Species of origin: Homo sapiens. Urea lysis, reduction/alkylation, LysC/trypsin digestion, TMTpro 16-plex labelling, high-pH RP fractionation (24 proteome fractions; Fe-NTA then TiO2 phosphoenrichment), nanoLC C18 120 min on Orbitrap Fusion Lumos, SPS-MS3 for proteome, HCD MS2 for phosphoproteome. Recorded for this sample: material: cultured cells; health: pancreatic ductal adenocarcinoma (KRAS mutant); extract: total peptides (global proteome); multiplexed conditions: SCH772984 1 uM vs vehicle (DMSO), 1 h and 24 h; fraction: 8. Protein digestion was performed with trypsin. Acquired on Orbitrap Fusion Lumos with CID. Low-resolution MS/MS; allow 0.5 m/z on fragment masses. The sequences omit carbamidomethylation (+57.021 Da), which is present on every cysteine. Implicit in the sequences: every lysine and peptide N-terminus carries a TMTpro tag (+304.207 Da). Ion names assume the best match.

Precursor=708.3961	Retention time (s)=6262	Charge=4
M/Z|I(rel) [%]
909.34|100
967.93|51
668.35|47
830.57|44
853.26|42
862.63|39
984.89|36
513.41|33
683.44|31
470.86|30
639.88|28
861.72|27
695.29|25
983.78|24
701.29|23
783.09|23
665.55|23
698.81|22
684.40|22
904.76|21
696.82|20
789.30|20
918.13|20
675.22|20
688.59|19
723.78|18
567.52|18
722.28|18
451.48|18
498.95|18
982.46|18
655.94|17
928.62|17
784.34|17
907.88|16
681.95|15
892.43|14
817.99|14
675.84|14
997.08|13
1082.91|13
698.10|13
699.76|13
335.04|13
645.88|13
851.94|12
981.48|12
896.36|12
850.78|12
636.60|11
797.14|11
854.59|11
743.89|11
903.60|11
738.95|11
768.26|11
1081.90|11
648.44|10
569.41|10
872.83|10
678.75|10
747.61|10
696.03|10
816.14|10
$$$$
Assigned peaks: 668.35 y6, 896.36 y8 +LD, 513.41 y9++ +E, 918.13 y17++, 853.26 b13++, 903.60 b14++ +T, 967.93 y18++ or b15++
Best hit: QLTSYVGSVRPLVTELDPDAPIR (90%)
Theoretical neutral mass: 2829.5561 Da
Mass error: -0.3 ppm
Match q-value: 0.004
Protein match: Nuclear pore complex protein Nup107 (NUP107, P57740)
Location: 308-330
Organism: Homo sapiens
Observed mass: 2829.555 Da
Order taken from the database: Q1-V6, G7-V13, L16-D17, P18-R23